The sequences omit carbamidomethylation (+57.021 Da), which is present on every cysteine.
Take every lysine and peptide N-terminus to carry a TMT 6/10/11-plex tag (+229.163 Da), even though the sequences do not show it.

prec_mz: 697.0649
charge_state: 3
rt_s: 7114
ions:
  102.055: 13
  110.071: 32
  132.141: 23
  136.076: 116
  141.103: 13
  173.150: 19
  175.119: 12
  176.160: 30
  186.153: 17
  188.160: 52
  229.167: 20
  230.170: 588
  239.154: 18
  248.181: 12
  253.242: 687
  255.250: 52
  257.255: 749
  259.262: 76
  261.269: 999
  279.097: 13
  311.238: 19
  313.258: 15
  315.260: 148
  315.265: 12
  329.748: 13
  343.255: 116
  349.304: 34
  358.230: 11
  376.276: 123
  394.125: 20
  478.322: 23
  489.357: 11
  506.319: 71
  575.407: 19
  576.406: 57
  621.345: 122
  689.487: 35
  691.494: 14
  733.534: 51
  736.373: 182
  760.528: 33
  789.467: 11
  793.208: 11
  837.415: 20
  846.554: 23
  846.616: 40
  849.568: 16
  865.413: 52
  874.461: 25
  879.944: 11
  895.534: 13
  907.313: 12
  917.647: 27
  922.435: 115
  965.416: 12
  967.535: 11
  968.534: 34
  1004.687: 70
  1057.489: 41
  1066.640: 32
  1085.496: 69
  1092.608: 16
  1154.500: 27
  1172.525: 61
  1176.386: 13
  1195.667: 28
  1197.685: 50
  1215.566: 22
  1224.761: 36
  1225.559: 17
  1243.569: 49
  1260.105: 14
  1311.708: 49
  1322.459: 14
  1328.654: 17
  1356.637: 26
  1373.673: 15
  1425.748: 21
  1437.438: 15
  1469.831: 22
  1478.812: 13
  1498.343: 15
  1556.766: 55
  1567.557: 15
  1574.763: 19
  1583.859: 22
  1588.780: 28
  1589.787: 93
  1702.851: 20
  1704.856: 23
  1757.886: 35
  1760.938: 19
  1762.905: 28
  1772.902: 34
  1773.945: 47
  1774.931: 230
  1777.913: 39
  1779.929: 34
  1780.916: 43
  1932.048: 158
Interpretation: LYDDEGYSALKK (99%)
PTMs: only the fixed ones
Calculated monoisotopic mass: 2088.1712 Da
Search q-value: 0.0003
Protein: Translocon-associated protein subunit delta (MGAL_10B033427, A0A8B6GCA5)
Protein positions: 105-116
Annotated peaks:
102.055 → immonium E
136.076 → immonium Y
230.170 → cleaved tag
315.260 → a1
343.255 → b1
376.276 → y1
394.125 → YDD internal
478.322 → a2
506.319 → b2
621.345 → b3
733.534 → y2
736.373 → b4
837.415 → a5
846.616 → y3
865.413 → b5
917.647 → y4
922.435 → b6
1004.687 → y5
1085.496 → b7
1172.525 → b8
1215.566 → a9
1224.761 → y7
1225.559 → b9-H2O
1243.569 → b9
1583.859 → y10

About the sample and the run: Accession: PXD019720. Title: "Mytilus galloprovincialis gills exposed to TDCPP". Origin (species): Mytilus galloprovincialis. The enzyme used for digestion was trypsin. Measured on LTQ Orbitrap Elite.